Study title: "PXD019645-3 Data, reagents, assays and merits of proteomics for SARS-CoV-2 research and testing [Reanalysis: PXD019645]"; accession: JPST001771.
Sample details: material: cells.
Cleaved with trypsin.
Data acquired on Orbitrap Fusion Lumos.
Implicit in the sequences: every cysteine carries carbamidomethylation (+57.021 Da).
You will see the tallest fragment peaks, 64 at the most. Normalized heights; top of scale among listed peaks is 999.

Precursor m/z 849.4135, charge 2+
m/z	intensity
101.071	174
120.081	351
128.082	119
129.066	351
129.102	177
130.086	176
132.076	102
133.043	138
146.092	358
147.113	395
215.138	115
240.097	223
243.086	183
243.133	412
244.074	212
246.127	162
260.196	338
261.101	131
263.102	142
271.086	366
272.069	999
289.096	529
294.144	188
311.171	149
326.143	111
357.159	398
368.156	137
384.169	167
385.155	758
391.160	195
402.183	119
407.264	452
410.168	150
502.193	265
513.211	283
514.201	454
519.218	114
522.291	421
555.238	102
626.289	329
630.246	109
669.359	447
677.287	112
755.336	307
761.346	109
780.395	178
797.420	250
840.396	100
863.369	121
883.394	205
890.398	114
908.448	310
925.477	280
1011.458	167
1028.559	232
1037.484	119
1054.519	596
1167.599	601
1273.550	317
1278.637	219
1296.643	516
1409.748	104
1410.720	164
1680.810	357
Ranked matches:
* QCIELEQQFDFLK | 99%
Modifications: only the fixed ones
Formula: C76H116N18O24S
Calculated monoisotopic mass: 1696.8131 Da
Matched intensity: 68%
Bonds covered: 11 of 12
Neutral mass: 1696.812 Da
Peaks accounted for: b2-NH3 = 272.069, b3-NH3 = 385.155, y9 = 1167.599, y8 = 1054.519, b2 = 289.096, y10 = 1296.643, y3 = 407.264, y5 = 669.359, y4 = 522.291, internal-IE = 243.133, y1 = 147.113, b2-H2O = 271.086, imm. F = 120.081, y2 = 260.196, b10-H2O = 1273.550, y7-NH3 = 908.448, b6-H2O = 755.336, b4-H2O = 513.211, y7 = 925.477, y6 = 797.420, y10-H2O = 1278.637, b7-H2O = 883.394, internal-QFD = 391.160, y6-NH3 = 780.395, y1-H2O = 129.102, y1-NH3 = 130.086, a1 = 101.071, b3-H2O = 384.169, b8-H2O = 1011.458, internal-FDF = 410.168, internal-FD = 263.102, imm. C(cam) = 133.043, a2 = 261.101, b3 = 402.183, y8-NH3 = 1037.484, internal-IE-CO = 215.138, internal-QQFD = 519.218